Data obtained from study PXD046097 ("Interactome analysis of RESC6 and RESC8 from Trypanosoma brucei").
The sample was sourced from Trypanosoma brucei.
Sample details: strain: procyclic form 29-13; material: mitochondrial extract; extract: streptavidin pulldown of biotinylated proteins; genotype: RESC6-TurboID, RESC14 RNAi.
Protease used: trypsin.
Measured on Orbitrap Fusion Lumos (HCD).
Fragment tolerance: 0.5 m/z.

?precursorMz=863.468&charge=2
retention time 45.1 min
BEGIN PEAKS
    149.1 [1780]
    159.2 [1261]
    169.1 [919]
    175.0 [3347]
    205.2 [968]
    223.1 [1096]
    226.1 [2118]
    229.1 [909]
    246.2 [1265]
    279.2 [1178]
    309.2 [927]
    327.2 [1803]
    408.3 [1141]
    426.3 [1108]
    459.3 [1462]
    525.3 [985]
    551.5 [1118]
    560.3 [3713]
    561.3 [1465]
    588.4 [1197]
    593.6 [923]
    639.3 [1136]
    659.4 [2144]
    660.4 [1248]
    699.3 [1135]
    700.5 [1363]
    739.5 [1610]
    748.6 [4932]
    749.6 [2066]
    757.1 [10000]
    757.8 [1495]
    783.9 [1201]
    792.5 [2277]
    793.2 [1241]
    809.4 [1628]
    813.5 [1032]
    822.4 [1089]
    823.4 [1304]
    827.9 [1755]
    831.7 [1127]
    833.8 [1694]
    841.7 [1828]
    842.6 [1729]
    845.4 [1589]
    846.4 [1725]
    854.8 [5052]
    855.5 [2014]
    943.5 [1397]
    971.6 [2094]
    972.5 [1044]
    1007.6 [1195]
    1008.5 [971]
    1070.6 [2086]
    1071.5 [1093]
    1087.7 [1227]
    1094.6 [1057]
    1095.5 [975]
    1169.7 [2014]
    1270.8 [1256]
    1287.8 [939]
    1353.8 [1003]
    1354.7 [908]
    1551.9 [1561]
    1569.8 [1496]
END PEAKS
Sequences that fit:
* AAAPQTVVSALEEQRR 0.99
Chemical formula: C72H124N24O25
Calculated monoisotopic mass: 1724.9169 Da
Source protein: Kinetoplast-associated protein, putative (Tb08.10K10.440, Q57YV4)
Protein positions: 169-184
Organism: Trypanosoma brucei
Order not shown by the fragments: P4-Q5, T6-V7, V8-E12, Q14-R15
Fragment annotation: 175.0 y1; 459.3 y3; 588.4 y4; 639.3 b7; 699.3 y5-18 or y12-18^2; 757.1 y13^2; 792.5 y14^2; 827.9 y15^2; 854.8 parent-18^2; 1070.6 y9-17; 1071.5 y9-17 13C; 1087.7 y9; 1169.7 y10-17; 1287.8 y11; 1551.9 b15